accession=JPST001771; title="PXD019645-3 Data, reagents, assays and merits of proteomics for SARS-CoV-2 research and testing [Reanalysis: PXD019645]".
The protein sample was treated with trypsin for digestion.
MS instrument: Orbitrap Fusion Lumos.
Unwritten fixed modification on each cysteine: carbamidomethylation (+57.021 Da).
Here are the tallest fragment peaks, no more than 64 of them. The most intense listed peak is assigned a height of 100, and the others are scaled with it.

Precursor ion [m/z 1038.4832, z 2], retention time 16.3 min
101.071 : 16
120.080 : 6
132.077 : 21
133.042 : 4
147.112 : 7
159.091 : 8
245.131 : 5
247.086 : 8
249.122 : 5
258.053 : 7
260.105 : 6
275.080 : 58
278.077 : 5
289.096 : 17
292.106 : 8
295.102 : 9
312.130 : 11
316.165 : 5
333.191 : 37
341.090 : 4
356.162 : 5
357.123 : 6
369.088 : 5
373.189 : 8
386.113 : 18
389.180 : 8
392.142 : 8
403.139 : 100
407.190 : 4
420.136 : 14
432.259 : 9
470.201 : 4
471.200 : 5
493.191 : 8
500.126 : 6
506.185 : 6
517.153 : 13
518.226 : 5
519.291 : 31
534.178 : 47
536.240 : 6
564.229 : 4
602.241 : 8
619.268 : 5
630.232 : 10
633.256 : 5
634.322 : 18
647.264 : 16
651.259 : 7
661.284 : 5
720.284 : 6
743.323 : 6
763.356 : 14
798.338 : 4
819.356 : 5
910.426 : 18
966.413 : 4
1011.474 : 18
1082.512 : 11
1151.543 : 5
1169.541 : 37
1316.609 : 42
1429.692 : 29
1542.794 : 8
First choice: NCQMLLFSATFEDSVWK
How sure: 0.99
Competing matches: none
PTMs: only the fixed ones | Explained intensity: 82% | Backbone bonds with an ion: 15 of 16 | Observed mass: 2074.952 Da | Order not shown by the fragments: N1-C2
Peak annotations: 101.071 is imm. Q | 120.080 is imm. F | 133.042 is imm. C(cam) | 147.112 is y1 | 159.091 is imm. W | 245.131 is ML internal | 247.086 is a2 | 249.122 is TF internal | 258.053 is b2-NH3 | 260.105 is QM internal | 275.080 is b2 | 289.096 is CQ internal | 316.165 is y2-NH3 | 333.191 is y2 | 373.189 is QML internal | 386.113 is b3-NH3 | 392.142 is FED internal | 403.139 is b3 | 407.190 is FSAT internal | 420.136 is CQM internal | 432.259 is y3 | 493.191 is TFED internal | 506.185 is a4 | 517.153 is b4-NH3 | 519.291 is y4 | 534.178 is b4 | 619.268 is a5 | 630.232 is b5-NH3 | 634.322 is y5 | 647.264 is b5 | 743.323 is b6-NH3 | 763.356 is y6 | 910.426 is y7 | 1011.474 is y8 | 1082.512 is y9 | 1151.543 is y10-H2O | 1169.541 is y10 | 1316.609 is y11 | 1429.692 is y12 | 1542.794 is y13